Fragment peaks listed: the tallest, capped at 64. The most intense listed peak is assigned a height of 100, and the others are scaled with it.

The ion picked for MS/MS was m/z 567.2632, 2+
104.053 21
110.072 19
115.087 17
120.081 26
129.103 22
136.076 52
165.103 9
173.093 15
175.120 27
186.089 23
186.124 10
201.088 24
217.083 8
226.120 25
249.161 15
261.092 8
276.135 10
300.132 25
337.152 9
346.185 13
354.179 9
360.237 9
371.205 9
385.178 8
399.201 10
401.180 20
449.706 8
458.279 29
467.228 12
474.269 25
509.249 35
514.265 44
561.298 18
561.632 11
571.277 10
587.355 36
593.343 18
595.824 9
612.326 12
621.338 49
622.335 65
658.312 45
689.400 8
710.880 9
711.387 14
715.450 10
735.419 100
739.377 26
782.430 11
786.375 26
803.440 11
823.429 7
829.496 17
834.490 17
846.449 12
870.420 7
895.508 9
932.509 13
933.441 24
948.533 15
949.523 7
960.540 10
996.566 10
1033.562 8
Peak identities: y1 = 175.120, y4 = 571.277, y5 = 658.312, y6 = 786.375, y7 = 933.441, y7²⁺ = 467.228, b2 = 201.088, y6-NH3²⁺ = 385.178, a2 = 173.093, imm M = 104.053, imm H = 110.072, imm F = 120.081
Proposed sequence: AEFQSMQHR 0.99
Formula: C47H72N16O15S
Calculated mass: 1132.5084 Da
Error: +3.1 ppm
Explained intensity: 21%
Cleavages seen: 5 of 8
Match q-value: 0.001
Protein match: Control of competence regulator ComK, YlbF/YmcA (DEACI_2602, A0A8S0WZF5)
Residues: 46-54
Species: Acididesulfobacillus acetoxydans
Cleavage: one end was not made by the enzyme
Order taken from the database: A1-E2, M6-H8

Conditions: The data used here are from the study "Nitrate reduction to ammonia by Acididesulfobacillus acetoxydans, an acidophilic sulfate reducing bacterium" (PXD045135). The biological material was derived from Acididesulfobacillus acetoxydans. Conditions of this sample: strain: DSM 29876; material: cells; medium: anoxic basal medium with glycerol and yeast extract; time: mid-exponential phase; treatment: nitrate as electron acceptor (20 mM nitrate). Proteolysis: trypsin. Fragmentation by HCD; spectra measured on Orbitrap Exploris 480.